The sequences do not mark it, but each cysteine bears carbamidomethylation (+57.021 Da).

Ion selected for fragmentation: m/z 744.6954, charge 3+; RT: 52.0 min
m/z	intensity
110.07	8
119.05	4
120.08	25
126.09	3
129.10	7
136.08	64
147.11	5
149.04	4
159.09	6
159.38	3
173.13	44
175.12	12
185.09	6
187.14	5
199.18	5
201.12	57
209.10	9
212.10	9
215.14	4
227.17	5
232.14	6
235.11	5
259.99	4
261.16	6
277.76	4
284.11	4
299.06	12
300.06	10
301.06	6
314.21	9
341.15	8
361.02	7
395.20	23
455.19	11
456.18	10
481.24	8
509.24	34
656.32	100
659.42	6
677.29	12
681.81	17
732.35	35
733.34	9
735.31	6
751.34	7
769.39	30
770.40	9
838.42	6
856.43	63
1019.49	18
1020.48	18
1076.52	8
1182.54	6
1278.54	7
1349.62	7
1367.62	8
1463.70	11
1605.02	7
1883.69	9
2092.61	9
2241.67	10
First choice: SLLPNENPPSYYSIFNYGR isolated at M+1
Estimated confidence: 0.85
Competing matches: -
Modifications: none
Organism: Homo sapiens
Interpreted peaks: 656.32 is y5, 136.08 is imm. Y, 856.43 is y7, 201.12 is b2, 173.13 is a2, 732.35 is y12++, 509.24 is y4, 769.39 is y6, 120.08 is imm. F, 395.20 is y3, 1019.49 is y8, 175.12 is y1, 455.19 is int. PNEN, 1463.70 is y12, 314.21 is b3, 212.10 is int. PN, 341.15 is int. PNE, 1349.62 is y11-NH3, 838.42 is y7-H2O, 1182.54 is y9, 261.16 is int. IF, 185.09 is int. PS, 232.14 is y2, 227.17 is int. LL, 199.18 is int. LL-CO

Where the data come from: The biological material was derived from Homo sapiens. The fragmentation method was HCD.